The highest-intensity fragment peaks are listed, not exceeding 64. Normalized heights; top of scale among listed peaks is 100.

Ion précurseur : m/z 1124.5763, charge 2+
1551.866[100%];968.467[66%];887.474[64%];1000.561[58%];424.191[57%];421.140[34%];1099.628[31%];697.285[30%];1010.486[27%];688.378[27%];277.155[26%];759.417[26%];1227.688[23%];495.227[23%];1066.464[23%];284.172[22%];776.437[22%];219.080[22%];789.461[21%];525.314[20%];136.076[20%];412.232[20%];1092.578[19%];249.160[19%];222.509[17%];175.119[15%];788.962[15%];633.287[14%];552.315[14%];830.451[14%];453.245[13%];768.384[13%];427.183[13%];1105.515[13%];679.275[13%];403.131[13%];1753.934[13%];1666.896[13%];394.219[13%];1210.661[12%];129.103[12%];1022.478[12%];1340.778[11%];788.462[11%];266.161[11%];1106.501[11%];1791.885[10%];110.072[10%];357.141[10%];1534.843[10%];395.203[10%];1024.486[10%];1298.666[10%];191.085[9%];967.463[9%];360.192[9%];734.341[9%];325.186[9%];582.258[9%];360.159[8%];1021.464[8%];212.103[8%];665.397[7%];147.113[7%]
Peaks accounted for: 147.11 -> y1+ +K | 284.17 -> y2+ +H | 412.23 -> y3+ +Q | 525.31 -> y4+ +I | 688.38 -> y5+ +Y | 759.42 -> y6+ +A | 830.45 -> y7+ +A | 887.47 -> y8+ +G | 1000.56 -> y9+ +L | 1099.63 -> y10+ +V | 1227.69 -> y11+ +Q | 1340.78 -> y12+ +L | 1551.87 -> y14+ +PN | 776.44 -> y14++ | 1666.90 -> y15+ +D | 1753.93 -> y16+ +S | 277.16 -> b2+ +YL | 424.19 -> b3+ +M[+15.9949] | 495.23 -> b4+ +A | 582.26 -> b5+ +S | 697.29 -> b6+ +D | 1021.46 -> b9+ +PNL | 129.10 -> y1-H2O+ | 266.16 -> y2-H2O+ | 394.22 -> y3-H2O+ | 395.20 -> y3-NH3+ | 1210.66 -> y11-NH3+ | 1534.84 -> y14-NH3+ | 360.19 -> b3-CH4SO+ | 633.29 -> b6-CH4SO+ | 679.28 -> b6-H2O+ | 249.16 -> a2+ | 1092.58 -> precursor-CH4SO++ | 191.09 -> M[+15.9949]A-CO internal | 212.10 -> PN internal | 219.08 -> M[+15.9949]A internal | 325.19 -> PNL internal | 421.14 -> M[+15.9949]ASD internal | 453.25 -> PNLQ internal | 552.32 -> PNLQV internal | 665.40 -> PNLQVL internal | 110.07 -> imm H | 136.08 -> imm Y
Call: YLM[+15.9949]ASDPNLQVLGAAYIQHK (99%)
Mods: oxidation on M3
Error: +1.0 ppm
Share of listed intensity explained: 73%
Bond coverage: 17 of 19
Precursor neutral mass: 2247.138 Da

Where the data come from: This sample is of Homo sapiens origin. Recorded for this sample: material: bladder tissue; method: LC-MS/MS, Q Exactive HF. Protein cleavage by trypsin. The peptide ions were fragmented by HCD.